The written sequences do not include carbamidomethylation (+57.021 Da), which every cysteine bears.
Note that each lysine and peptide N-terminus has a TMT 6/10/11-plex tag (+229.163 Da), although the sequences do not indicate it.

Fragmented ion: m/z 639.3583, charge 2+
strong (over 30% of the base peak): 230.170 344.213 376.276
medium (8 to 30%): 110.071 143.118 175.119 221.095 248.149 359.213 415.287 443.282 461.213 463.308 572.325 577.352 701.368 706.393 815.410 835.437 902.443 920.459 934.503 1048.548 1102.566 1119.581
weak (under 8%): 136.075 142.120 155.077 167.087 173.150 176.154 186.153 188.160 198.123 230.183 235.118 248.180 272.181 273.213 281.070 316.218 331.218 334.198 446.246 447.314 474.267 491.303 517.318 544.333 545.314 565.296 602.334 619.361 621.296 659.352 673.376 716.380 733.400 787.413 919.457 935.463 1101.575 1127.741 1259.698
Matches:
* NVEENSK (0.99)
Modifications: only the fixed ones | Elemental formula: C48[13C]8H94N12[15N]2O19 | Calculated mass: 1276.7029 Da | Precursor error: -0.6 ppm | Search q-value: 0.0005 | Observed mass: 1276.702 Da | Stretches of unproven order: none
Ion assignments:
intact tag	230.170
a1	316.218
b1	344.213
y1	376.276
a2	415.287
b2	443.282
y2	463.308
a3	544.333
b3	572.325
y3	577.352
a4	673.376
b4	701.368
y4	706.393
a5	787.413
b5	815.410
y5	835.437
b6	902.443
y6	934.503

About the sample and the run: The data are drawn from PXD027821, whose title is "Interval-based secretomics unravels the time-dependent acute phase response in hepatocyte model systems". Species of origin: Homo sapiens. Experimental condition: material: secretome (cell culture supernatant). Peptides were generated by digestion with trypsin. What were the spectra measured on? Q Exactive.